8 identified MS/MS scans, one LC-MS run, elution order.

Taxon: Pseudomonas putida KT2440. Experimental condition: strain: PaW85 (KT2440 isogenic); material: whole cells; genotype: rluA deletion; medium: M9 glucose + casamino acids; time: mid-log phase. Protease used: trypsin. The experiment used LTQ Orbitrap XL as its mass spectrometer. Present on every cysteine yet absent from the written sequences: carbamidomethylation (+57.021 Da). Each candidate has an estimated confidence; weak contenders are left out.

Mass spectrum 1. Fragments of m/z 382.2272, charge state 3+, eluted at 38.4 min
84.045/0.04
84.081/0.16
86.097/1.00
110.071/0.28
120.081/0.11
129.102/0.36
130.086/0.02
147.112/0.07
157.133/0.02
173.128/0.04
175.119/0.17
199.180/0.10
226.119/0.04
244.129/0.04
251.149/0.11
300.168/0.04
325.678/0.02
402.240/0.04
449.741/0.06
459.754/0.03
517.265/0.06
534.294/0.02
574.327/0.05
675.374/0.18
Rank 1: IIDKTATQVR (very high, 99%)
Peak identities:
immonium Q-NH3	84.045
immonium K-NH3	84.081
immonium L/I	86.097
y1	175.119
a2	199.180
int(DK)	244.129
y3	402.240
y8++	459.754
y5	574.327
y6	675.374

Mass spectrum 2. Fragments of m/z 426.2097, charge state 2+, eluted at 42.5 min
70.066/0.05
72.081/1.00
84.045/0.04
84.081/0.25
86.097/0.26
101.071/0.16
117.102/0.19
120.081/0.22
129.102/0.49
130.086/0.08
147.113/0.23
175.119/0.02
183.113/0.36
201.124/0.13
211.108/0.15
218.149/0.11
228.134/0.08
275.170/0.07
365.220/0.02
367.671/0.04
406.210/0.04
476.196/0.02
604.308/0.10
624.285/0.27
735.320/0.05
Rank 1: VQSMMGAK (very high, 99%)
Peak identities:
immonium V	72.081
immonium Q-NH3	84.045
immonium K-NH3	84.081
immonium Q	101.071
y1-H2O	129.102
y1-NH3	130.086
y1	147.113
y2-NH3	201.124
b2-NH3	211.108
y2	218.149
b2	228.134
y3	275.170
y7-H2O++	367.671
y4	406.210
y6	624.285
y7-NH3	735.320

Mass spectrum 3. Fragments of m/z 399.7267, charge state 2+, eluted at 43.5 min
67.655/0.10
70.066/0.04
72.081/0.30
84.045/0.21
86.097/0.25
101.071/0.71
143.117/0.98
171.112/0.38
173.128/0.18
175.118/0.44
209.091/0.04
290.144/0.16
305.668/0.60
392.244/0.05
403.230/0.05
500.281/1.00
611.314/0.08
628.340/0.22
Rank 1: LGQPIDR (very high, 99%)
Peak identities:
immonium P	70.066
immonium Q-NH3	84.045
immonium L/I	86.097
immonium Q	101.071
a2	143.117
b2	171.112
y1	175.118
y2	290.144
y5-H2O++	305.668
y3	403.230
y4	500.281
y5-NH3	611.314
y5	628.340

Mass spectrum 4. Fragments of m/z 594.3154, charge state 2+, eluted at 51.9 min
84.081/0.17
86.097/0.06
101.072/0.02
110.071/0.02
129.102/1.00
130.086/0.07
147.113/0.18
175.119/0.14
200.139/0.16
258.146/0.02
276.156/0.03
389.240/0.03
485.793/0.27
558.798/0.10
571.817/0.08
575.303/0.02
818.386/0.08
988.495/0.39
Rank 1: AKGLNEADIEK (very high, 99%)
Peak identities:
immonium K-NH3	84.081
immonium L/I	86.097
y1-H2O	129.102
y1-NH3	130.086
y1	147.113
b2	200.139
y2-H2O	258.146
y2	276.156
y3	389.240
y10++	558.798
y5	575.303
y7	818.386
y9	988.495

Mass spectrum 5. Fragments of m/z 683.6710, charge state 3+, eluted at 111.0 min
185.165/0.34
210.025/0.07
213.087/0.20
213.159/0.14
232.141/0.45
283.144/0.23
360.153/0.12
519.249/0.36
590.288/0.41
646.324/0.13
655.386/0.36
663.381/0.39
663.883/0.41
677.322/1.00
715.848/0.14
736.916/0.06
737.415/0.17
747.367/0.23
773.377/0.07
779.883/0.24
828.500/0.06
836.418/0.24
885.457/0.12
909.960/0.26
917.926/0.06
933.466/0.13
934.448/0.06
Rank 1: ETFLQRQPDGSLSAATDGR (very high, 99%)
Peak identities:
b2-H2O	213.087
y2	232.141
b3-H2O	360.153
y5	519.249
y6	590.288
y7	677.322
y14++	715.848
y8-NH3	773.377
y15++	779.883
y16++	836.418
b7-H2O	885.457
y17++	909.960
y10	934.448

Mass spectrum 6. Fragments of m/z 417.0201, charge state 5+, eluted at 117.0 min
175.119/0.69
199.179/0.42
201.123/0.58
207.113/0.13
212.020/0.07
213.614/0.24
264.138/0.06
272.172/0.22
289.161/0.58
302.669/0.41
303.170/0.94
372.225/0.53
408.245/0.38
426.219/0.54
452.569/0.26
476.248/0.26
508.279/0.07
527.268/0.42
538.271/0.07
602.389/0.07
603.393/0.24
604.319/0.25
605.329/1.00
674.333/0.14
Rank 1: KVSGPGEAPRWEIFTHGGR (very high, 99%)
Peak identities:
y1	175.119
y4++	213.614
y5++	264.138
y3	289.161
b4	372.225
y4	426.219
y11+++	452.569
y12+++	476.248
y5	527.268
y14+++	538.271
y6	674.333

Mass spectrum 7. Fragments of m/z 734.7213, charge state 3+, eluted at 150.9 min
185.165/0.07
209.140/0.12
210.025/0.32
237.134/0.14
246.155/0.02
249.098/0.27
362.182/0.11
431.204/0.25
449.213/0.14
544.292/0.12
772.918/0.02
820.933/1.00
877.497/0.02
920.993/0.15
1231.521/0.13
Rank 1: (-17.03)-QHISLPPEALATTEVRTEAR (high, 90%)
Peak identities:
y2	246.155
b2	249.098
b3	362.182
b4-H2O	431.204
b4	449.213
b5-H2O	544.292
y15++	820.933
y17++	920.993

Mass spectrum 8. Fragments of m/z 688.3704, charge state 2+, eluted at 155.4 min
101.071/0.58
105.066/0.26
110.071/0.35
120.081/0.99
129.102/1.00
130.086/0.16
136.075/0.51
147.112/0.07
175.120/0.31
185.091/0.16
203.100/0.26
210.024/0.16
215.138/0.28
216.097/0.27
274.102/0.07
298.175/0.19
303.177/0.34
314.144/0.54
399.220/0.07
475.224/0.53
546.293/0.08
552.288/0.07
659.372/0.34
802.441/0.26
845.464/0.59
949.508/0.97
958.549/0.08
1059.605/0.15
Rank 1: ANQIFLTLGDQR (very high, 99%)
Peak identities:
immonium Q	101.071
immonium F	120.081
y1	175.120
int(LT)	215.138
y2	303.177
b3	314.144
y4	475.224
y7	802.441
y8	949.508
b9	958.549